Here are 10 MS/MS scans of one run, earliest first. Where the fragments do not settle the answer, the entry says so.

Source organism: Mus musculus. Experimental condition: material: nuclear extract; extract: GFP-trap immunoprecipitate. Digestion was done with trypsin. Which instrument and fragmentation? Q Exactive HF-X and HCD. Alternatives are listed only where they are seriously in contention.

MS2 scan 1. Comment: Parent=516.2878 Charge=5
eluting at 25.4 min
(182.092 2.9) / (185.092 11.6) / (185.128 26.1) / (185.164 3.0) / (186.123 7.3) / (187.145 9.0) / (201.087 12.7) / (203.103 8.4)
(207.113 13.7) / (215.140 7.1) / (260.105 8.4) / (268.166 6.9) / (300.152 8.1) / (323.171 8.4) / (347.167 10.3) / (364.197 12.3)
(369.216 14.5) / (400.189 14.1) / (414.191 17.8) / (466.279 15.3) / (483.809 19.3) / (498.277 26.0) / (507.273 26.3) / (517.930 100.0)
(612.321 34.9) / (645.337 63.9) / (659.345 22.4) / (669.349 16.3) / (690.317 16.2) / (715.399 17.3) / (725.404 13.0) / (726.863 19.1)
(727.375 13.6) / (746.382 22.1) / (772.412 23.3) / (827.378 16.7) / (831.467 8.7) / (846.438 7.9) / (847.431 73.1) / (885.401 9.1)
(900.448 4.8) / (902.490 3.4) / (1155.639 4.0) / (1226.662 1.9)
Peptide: no reliable match

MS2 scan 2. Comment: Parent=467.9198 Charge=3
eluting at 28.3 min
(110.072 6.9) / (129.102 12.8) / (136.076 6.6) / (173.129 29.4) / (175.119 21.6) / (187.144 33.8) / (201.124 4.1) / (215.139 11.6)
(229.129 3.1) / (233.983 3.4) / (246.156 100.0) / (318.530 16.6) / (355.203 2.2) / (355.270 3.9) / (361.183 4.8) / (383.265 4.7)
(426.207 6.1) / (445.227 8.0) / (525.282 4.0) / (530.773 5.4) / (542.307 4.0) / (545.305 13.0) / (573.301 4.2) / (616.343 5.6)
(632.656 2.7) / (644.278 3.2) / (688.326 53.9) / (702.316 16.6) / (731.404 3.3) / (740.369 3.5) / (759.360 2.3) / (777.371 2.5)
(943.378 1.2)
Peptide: no peptide assigned

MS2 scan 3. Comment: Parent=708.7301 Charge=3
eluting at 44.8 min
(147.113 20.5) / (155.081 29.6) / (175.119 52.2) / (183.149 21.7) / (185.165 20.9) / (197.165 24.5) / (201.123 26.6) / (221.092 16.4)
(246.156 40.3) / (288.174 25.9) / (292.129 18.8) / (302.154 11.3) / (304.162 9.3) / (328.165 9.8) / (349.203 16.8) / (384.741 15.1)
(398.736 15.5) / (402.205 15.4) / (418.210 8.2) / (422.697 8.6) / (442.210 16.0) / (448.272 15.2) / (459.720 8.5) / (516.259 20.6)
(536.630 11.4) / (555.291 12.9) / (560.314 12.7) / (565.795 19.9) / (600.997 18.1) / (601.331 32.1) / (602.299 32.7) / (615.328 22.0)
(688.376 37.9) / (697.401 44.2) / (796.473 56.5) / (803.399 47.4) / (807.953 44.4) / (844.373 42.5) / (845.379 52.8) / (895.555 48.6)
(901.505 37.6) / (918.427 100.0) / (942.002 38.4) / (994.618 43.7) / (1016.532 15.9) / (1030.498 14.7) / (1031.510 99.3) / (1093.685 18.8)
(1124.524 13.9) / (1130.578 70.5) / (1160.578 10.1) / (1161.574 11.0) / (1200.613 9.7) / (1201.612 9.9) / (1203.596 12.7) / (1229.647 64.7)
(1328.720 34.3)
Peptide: no confident match

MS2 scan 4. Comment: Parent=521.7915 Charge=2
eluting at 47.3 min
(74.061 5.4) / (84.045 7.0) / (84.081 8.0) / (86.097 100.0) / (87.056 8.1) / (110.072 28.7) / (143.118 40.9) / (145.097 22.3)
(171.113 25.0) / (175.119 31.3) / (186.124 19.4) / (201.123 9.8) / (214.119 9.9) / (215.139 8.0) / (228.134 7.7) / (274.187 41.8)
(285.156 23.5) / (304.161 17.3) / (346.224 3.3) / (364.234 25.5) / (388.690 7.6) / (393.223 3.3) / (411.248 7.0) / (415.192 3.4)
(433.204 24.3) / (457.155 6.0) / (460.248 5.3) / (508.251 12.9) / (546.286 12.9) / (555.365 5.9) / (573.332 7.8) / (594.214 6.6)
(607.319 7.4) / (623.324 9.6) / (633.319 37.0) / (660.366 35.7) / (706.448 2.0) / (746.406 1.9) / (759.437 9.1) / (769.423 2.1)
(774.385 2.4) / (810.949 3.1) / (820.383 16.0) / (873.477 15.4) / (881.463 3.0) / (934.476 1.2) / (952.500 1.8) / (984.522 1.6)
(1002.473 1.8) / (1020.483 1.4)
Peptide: no confident match
Part of the spectrum fits: LIHPDEDISLEER, charge 3, m/z 522.60; its peaks: y1 175.119, y2 304.161, b3 364.234, y3 433.204, y4 546.286, y5 633.319, y6 746.406, b7 820.383

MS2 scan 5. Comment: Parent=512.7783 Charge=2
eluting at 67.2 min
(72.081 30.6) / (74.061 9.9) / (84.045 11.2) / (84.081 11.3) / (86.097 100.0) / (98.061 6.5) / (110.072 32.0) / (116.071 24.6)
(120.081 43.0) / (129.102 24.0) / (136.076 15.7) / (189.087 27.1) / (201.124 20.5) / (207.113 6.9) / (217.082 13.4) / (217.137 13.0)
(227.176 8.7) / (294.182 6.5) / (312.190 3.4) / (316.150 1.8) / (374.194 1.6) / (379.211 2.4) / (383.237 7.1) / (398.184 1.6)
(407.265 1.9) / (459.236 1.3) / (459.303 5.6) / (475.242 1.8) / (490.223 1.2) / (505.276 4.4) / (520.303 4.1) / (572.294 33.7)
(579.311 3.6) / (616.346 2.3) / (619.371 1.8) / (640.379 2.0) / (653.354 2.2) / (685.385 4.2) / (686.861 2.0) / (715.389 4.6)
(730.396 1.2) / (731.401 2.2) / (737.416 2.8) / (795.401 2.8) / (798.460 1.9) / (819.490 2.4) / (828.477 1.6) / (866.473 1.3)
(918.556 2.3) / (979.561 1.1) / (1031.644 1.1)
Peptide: unknown

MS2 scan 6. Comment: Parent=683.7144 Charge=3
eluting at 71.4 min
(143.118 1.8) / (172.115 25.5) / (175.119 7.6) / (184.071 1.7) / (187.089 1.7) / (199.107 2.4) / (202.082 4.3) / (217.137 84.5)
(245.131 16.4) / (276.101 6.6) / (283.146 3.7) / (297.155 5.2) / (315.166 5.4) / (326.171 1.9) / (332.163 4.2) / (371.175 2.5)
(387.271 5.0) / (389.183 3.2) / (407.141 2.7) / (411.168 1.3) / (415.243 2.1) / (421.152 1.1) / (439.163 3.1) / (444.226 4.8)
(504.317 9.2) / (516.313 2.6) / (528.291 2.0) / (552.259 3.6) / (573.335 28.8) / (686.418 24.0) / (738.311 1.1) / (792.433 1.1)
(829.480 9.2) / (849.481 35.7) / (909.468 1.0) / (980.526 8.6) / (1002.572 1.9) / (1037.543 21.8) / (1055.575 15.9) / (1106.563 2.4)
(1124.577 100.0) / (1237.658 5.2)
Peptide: LGAVFNQVAFPLQYTPRK
How sure: tentative
Peak labels: {"a2": 143.118, "y6": 792.433, "y8": 1002.572}

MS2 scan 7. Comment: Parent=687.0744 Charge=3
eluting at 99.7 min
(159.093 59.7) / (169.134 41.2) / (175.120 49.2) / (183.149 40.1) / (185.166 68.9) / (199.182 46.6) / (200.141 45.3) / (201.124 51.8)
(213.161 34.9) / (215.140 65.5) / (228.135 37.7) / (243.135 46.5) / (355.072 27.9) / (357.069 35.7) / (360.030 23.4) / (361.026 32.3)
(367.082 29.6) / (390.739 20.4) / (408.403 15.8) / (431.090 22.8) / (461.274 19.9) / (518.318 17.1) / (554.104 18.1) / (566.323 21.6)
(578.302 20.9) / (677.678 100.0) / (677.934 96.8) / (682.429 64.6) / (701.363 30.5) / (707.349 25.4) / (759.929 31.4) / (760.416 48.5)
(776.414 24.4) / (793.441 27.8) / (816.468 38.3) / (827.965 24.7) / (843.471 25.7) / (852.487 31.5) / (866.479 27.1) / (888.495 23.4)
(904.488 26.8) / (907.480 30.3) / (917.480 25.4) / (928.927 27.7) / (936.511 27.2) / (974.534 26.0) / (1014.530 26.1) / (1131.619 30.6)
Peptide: not identified

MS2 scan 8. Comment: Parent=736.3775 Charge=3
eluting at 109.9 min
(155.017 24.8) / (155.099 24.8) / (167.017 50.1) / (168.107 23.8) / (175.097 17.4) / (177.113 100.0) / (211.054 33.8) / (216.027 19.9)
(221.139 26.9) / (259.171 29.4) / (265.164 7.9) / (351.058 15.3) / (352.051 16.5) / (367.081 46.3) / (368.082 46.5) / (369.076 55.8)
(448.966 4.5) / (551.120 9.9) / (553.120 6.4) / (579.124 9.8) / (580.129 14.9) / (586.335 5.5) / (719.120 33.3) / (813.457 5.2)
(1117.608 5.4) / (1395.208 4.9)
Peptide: unknown

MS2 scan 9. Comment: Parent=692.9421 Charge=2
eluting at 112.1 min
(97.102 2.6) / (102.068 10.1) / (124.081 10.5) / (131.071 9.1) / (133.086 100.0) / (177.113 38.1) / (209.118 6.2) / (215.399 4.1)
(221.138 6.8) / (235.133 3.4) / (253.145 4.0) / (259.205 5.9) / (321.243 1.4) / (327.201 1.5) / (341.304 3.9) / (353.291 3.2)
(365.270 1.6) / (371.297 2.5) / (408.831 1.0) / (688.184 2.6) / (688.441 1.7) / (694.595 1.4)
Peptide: none found

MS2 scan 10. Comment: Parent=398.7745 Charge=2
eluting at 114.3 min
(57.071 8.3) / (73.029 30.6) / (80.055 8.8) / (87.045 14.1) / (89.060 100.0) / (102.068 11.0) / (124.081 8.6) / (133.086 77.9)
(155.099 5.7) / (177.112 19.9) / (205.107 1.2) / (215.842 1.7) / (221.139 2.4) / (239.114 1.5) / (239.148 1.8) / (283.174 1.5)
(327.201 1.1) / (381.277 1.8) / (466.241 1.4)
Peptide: none found